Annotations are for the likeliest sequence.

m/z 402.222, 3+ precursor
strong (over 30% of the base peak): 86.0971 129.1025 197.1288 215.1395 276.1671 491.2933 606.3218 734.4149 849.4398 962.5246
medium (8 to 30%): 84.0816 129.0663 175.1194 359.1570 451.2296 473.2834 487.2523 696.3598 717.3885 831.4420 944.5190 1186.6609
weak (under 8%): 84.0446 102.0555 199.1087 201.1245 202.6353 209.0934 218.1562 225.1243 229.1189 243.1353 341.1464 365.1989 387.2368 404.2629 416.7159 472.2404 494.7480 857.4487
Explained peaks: 175.12 y1+, 276.17 y2+, 404.26 y3+, 202.64 y3++, 491.29 y4+, 606.32 y5+, 734.41 y6+, 849.44 y7+, 962.52 y8+, 243.14 b2+, 387.24 y3-NH3+, 473.28 y4-H2O+, 717.39 y6-NH3+, 831.44 y7-H2O+, 416.72 y7-NH3++, 944.52 y8-H2O+, 225.12 b2-H2O+, 696.36 b6-H2O+, 102.06 a1+, 215.14 a2+, 201.12 int. ID-CO, 229.12 int. ID, 359.16 int. DKD, 472.24 int. IDKD, 84.04 imm E-H2O, 84.08 imm K-NH3, 86.10 imm L/I
Candidate peptides:
1) EIIDKDSKTR (prob. 99%)
Elemental formula: C50H89N15O19
Monoisotopic mass: 1203.6459 Da
Share of listed intensity explained: 79%
Cleavages seen: 8 of 9
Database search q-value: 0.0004
Source protein: Mitochondrial disaggregase (CLPB, Q9H078)
Taxon: Homo sapiens
Order not shown by the fragments: E1-I2

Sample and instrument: The sample analysed here came from Homo sapiens. Experimental condition: extract: MHC class I immunoprecipitated peptides. The experiment did not involve protease digestion of the sample. MS/MS acquired on orbitrap.